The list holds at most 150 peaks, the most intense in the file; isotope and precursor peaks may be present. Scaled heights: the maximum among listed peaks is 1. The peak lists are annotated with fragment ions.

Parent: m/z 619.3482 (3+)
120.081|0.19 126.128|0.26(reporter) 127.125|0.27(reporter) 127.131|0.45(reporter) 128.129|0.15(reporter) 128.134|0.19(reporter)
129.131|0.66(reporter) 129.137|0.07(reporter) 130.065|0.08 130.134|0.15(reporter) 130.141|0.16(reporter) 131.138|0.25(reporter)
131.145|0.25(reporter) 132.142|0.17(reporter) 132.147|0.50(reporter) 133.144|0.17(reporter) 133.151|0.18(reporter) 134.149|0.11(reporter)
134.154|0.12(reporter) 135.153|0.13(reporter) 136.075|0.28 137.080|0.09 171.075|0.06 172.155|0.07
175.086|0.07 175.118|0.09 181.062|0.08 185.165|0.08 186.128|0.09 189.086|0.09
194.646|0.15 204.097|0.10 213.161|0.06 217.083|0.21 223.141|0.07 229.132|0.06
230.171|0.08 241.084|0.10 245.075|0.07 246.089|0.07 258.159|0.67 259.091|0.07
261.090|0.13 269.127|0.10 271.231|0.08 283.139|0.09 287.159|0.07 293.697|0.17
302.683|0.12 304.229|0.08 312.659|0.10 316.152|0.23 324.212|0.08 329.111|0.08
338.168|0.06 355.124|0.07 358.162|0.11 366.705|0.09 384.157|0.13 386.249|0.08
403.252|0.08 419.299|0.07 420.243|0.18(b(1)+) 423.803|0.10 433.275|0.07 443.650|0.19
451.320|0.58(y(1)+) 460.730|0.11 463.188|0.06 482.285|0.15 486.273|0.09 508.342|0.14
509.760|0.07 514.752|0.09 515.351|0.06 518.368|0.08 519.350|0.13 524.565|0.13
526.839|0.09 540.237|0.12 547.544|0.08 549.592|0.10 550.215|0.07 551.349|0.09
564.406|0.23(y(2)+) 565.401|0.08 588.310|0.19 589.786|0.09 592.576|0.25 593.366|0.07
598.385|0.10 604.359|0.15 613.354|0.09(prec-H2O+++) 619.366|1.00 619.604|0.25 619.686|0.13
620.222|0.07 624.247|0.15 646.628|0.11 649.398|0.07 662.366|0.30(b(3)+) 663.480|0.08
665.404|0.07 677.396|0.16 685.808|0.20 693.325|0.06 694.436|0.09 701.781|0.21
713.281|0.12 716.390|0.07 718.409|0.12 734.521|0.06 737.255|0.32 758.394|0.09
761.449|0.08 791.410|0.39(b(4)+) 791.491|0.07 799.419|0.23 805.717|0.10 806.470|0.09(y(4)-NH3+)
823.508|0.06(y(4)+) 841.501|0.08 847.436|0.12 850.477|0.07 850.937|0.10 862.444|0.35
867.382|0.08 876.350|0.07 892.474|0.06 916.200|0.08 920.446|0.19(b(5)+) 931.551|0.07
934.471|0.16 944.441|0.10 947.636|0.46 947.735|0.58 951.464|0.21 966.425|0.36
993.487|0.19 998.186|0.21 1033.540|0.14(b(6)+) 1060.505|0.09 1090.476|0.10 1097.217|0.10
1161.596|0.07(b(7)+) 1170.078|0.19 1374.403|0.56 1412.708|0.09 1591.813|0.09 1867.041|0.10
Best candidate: [+304.2071]-DLEEEIQMLK[+304.2071], probable, 90%
Modified residues: a TMTpro tag on the N-terminus and a TMTpro tag on K10
Intensity explained: 28%
Bond coverage: 8 of 9
Source protein: ELKS/Rab6-interacting/CAST family member 1 (ERC1, Q8IUD2)
Location: 400-409
Protein's organism: Homo sapiens
Precursor neutral mass: 1855.023 Da

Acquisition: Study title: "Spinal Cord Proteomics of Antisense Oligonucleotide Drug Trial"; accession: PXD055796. The sample was sourced from Homo sapiens. Digestion of the proteins employed trypsin. Instrument: Orbitrap Astral; fragmentation: HCD.